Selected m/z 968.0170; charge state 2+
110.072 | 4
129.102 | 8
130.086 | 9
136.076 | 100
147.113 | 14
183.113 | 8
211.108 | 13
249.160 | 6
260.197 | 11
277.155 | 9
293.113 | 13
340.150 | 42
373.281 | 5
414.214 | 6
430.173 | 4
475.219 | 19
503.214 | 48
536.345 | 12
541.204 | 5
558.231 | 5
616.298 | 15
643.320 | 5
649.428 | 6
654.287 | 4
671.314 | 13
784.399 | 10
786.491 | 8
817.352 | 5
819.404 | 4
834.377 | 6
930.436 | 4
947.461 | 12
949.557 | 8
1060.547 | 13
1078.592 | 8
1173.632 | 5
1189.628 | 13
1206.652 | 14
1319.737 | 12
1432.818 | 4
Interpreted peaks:
- 147.113: y1 +K
- 260.197: y2 +L
- 373.281: y3 +L
- 536.345: y4 +Y
- 649.428: y5 +I
- 786.491: y6 +H
- 949.557: y7 +Y
- 1078.592: y8 +E
- 1206.652: y9 +Q
- 1319.737: y10 +I
- 1432.818: y11 +L
- 211.108: b2 +[Gln->pyro-Glu]-QV
- 340.150: b3 +E
- 503.214: b4 +Y
- 616.298: b5 +L
- 129.102: y1-H2O
- 130.086: y1-NH3
- 1189.628: y9-NH3
- 183.113: a2
- 475.219: a4
- 249.160: internal YL-CO
- 277.155: internal YL
- 293.113: internal EY
- 414.214: internal YHI
- 430.173: internal EYH
- 558.231: internal QEYH
- 110.072: Imm-H
- 136.076: Imm-Y
Rank 1: [Gln->pyro-Glu]-QVEYLIQEYHIYLLK
How sure: 99%
Chemical formula: C94H139N19O25; Monoisotopic mass: 1934.0190 Da; Mass error: +0.3 ppm; Backbone bonds with an ion: 13 of 14; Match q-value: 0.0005; Source protein: Aspartate aminotransferase (LOC118263189, A0A9R0EFN9); Residues whose order the peaks leave open: Q1-V2

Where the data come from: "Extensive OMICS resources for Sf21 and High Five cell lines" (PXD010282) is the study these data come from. The study covers Spodoptera frugiperda and Trichoplusia ni. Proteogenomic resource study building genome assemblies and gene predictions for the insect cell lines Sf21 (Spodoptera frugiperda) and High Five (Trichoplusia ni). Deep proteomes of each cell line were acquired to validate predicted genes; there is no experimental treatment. Conditions of this sample: strain: Sf21; material: cells; extract: tryptic peptides, high pH reversed-phase prefractionated; method: MaxQuant Andromeda peak list, HCD FTMS. enzyme=trypsin. These are deconvoluted peaks, so an ion of higher charge, the precursor included, can appear at its 1+ m/z.